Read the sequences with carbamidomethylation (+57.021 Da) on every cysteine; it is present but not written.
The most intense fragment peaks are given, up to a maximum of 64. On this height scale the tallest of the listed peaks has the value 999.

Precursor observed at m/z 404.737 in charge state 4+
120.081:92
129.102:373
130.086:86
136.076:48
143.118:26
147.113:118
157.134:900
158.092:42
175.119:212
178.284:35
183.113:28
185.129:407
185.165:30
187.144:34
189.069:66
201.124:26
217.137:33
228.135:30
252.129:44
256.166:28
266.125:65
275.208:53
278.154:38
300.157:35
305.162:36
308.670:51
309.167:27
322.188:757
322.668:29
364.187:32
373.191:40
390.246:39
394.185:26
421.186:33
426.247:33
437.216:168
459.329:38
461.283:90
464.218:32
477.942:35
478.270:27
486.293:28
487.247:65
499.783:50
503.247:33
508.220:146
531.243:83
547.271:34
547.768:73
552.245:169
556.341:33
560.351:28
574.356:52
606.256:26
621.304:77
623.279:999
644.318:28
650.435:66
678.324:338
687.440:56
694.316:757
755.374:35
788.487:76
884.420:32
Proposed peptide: AIAGHQHLTLDALKK
Confidence: near certain, 99%
PTMs: none | Chemical formula: C72H122N22O20 | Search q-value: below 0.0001 | From protein: Testis-specific H1 histone (H1-7, Q8CJI4) | Residues: 49-63 | Measured neutral mass: 1614.919 Da
Explained peaks: 147.113 [y(1)], 275.208 [y(2)], 459.329 [y(4)], 574.356 [y(5)], 687.440 [y(6)], 788.487 [y(7)], 477.942 [y(13)+++], 185.129 [b(2)], 256.166 [b(3)], 129.102 [y(1)-H2O], 130.086 [y(1)-NH3], 556.341 [y(5)-H2O], 157.134 [a(2)], 266.125 [internal-AGH], 300.157 [internal-LDA], 394.185 [internal-AGHQ]
Probably mixed in: MGLSMDR (2+, m/z 405.19): 175.119 [y(1)], 189.069 [b(2)], 421.186 [y(3)], 508.220 [y(4)], 621.304 [y(5)], 678.324 [y(6)]

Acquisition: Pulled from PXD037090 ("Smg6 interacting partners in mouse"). The material is from Mus musculus. Sample details: material: chromatoid body from testis; genotype: control (Smg6 floxed, Ngn3-Cre negative); extract: DDX4 immunoprecipitation (chromatoid body isolation). Digestion: trypsin. Note that the data were acquired on LTQ Orbitrap Elite with HCD fragmentation.